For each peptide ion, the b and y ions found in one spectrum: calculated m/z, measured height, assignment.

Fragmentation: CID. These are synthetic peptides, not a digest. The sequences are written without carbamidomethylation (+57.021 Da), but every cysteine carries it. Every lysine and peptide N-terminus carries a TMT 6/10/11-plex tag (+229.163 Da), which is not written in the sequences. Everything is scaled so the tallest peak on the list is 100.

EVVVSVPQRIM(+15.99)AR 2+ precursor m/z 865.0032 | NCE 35
359.213	24	b1
458.281	29	b2
557.350	41	b3
612.369	12	b9^2
656.418	47	b4
685.900	100	y12^2
742.429	6	b11^2
743.450	41	b5
777.947	24	b12^2
790.435	12	y6
842.518	47	b6
887.488	18	y7
986.556	6	y8
1073.588	12	y9
1172.657	12	y10
1223.731	6	b9
1336.815	6	b10
1370.794	6	y12
1554.888	12	b12

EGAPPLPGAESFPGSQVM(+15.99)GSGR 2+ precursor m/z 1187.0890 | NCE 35
359.213	8	b1
376.194	2	y4
416.234	17	b2
487.271	63	b3
523.229	2	y5
584.324	11	b4
622.298	2	y6
681.377	2	b5
750.356	2	y7
790.362	4	y16^2
794.461	54	b6
837.388	2	y8
846.904	2	y17^2
891.514	2	b7
894.410	2	y9
943.957	100	y19^2
948.535	4	b8
979.475	2	y20^2
991.463	40	y10
1007.986	3	y21^2
1019.572	5	b9
1138.531	9	y11
1148.615	26	b10
1225.563	17	y12
1235.647	8	b11
1354.606	15	y13
1382.715	39	b12
1425.643	4	y14
1479.768	1	b13
1482.664	4	y15
1536.790	3	b14
1579.717	74	y16
1623.822	2	b15
1692.801	2	y17
1751.880	4	b16
1789.854	9	y18
1850.949	4	b17
1886.906	56	y19
1957.944	2	y20
1997.984	3	b18

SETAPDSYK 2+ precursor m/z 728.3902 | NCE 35
317.202	5	b1
376.276	14	y1
446.245	21	b2
539.339	5	y2
547.292	24	b3
618.330	43	b4
626.371	100	y3
715.382	2	b5
741.398	3	y4
830.409	85	b6
838.451	67	y5
909.488	15	y6
917.441	5	b7
1010.536	25	y7
1080.505	7	b8
1139.578	6	y8

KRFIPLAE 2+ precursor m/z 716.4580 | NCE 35
219.098	2	y2
423.248	12	y7^2
429.234	26	y4
502.344	61	b4^2
542.318	17	y5
550.871	21	b5^2
587.428	10	b1
607.413	86	b6^2
642.931	100	b7^2
689.387	3	y6
743.529	6	b2
845.488	9	y7
890.598	7	b3
1003.682	36	b4
1213.818	3	b6

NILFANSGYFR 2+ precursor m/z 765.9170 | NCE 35
315.156	2	y5^2
322.187	3	y2
344.213	57	b1
457.297	64	b2
485.251	2	y3
542.272	17	y4
570.381	64	b3
594.314	5	y10^2
629.304	10	y5
717.450	51	b4
743.347	36	y6
788.487	24	b5
814.384	49	y7
902.530	24	b6
961.453	85	y8
989.562	13	b7
1046.583	25	b8
1074.537	100	y9
1187.621	46	y10
1209.646	21	b9
1356.715	18	b10

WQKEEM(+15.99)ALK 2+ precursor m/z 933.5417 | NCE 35
376.276	1	y1
901.566	100	b3
1159.651	1	b5
1490.808	1	b8

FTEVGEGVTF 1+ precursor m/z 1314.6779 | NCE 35
377.239	2	b1
478.286	5	b2
607.329	39	b3
706.397	37	b4
763.419	19	b5
892.461	55	b6
949.483	62	b7
1048.551	100	b8
1149.599	51	b9

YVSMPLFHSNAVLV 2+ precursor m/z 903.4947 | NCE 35
393.234	2	b1
492.302	2	b2
579.334	2	b3
602.823	9	b8^2
646.339	8	b9^2
657.847	1	y12^2
703.360	11	b10^2
710.374	8	b4
739.410	78	y7
788.413	100	b12^2
807.427	1	b5
844.955	71	b13^2
886.478	5	y8
920.511	5	b6
1067.580	8	b7
1096.615	3	y10
1204.639	4	b8
1291.671	1	b9

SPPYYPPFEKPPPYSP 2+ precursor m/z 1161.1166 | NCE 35
414.255	2	b2
463.219	2	y4
511.308	1	b3
560.271	13	y5
645.850	1	y9^2
657.324	34	y6
674.371	17	b4
742.903	6	y11^2
824.435	13	y12^2
832.958	21	b10^2
837.434	63	b5
881.484	13	b11^2
930.011	3	b12^2
934.487	6	b6
954.493	7	y14^2
978.537	2	b13^2
1003.019	45	y15^2
1014.582	18	y7
1031.540	2	b7
1060.069	22	b14^2
1103.585	89	b15^2
1143.625	100	y8
1178.608	1	b8
1290.693	2	y9
1307.651	11	b9
1387.746	6	y10
1484.799	43	y11
1647.862	6	y12
1664.909	42	b10
1907.978	1	y14

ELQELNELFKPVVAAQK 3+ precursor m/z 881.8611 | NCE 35
373.242	1	y5^2
376.276	5	y1
471.303	6	y7^2
504.334	5	y2
575.371	10	y3
600.355	5	b3
646.409	14	y4
723.466	6	y9^2
745.477	9	y5
780.008	11	y10^2
844.545	6	y6
851.993	100	b10^2
900.519	3	b11^2
941.598	64	y7
950.053	11	b12^2
999.587	12	b13^2
1035.106	10	b14^2
1070.625	5	b15^2
1086.643	1	y15^2
1134.654	3	b16^2
1702.978	5	b10